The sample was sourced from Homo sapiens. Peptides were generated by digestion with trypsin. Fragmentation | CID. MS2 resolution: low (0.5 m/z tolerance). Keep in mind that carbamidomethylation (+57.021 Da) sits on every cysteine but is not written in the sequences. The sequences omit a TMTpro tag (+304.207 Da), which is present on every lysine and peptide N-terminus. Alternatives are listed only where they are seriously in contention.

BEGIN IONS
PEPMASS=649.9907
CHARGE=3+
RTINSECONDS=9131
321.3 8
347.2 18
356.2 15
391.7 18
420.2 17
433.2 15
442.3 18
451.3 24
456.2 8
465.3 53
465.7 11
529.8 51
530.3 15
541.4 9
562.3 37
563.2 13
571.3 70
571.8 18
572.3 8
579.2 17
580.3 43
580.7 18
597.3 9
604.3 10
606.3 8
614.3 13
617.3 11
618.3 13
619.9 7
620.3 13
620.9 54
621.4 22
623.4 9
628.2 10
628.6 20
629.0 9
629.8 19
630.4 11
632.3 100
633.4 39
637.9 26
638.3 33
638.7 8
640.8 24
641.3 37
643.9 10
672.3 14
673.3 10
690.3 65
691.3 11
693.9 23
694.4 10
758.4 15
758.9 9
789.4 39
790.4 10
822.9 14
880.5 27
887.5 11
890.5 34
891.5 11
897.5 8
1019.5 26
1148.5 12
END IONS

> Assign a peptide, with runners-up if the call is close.
HVSTAEETVQEEER (near certain, 99%)

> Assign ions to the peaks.
y3 (433.2), b1 (442.3), b6-H2O^2+ (456.2), b6^2+ (465.3), b7^2+ (529.8), b2 (541.4), y4 (562.3), y4 iso1 (563.2), b8-H2O^2+ (571.3), b8^2+ (580.3), b9-H2O^2+ (620.9), y5-H2O (672.3), y5 (690.3), y5 iso1 (691.3), b10^2+ (693.9), b11^2+ (758.4), y6 (789.4), y6 iso1 (790.4), b12^2+ (822.9), b13^2+ (887.5), y7 (890.5), y7 iso1 (891.5), y8 (1019.5), y9 (1148.5)